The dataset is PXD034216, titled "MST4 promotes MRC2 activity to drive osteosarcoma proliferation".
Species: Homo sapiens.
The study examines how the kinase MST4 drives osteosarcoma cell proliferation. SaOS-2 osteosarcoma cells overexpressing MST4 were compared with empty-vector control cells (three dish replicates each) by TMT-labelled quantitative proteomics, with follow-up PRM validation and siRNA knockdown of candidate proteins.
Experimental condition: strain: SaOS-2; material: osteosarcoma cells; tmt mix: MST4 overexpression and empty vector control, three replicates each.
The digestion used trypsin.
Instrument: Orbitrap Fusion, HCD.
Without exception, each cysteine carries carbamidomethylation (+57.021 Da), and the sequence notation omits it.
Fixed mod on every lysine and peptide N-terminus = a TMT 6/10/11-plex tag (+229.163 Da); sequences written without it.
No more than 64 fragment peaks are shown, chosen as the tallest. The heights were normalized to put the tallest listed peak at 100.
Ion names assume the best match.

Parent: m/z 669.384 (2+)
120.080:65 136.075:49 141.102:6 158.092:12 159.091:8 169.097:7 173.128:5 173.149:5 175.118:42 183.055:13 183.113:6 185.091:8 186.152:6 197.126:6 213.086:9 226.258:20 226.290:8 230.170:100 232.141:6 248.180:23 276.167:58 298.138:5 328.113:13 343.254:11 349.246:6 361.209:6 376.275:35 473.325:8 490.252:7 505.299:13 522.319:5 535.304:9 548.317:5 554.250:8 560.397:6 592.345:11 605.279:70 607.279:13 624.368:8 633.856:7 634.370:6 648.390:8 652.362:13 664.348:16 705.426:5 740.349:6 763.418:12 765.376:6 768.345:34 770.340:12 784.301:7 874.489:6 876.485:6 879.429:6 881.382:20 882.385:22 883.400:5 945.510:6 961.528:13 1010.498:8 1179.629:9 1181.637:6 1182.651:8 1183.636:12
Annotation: 175.12: y1 +R; 874.49: y8; 961.53: y9 +S; 535.30: b3 +FSA; 664.35: b4 +E; 763.42: b5 +V; 158.09: y1-NH3; 945.51: b7-H2O; 349.25: a1; 120.08: Imm-F; 230.17: whole tag
Call: FSAEVLSSLR
Reliability: 99%
Formula: C57[13C]4H101N14[15N]O18
Calculated monoisotopic mass: 1336.7554 Da
Bond coverage: 6 of 9
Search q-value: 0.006
From protein: NLR family member X1 (NLRX1, Q86UT6)
Neutral mass: 1336.753 Da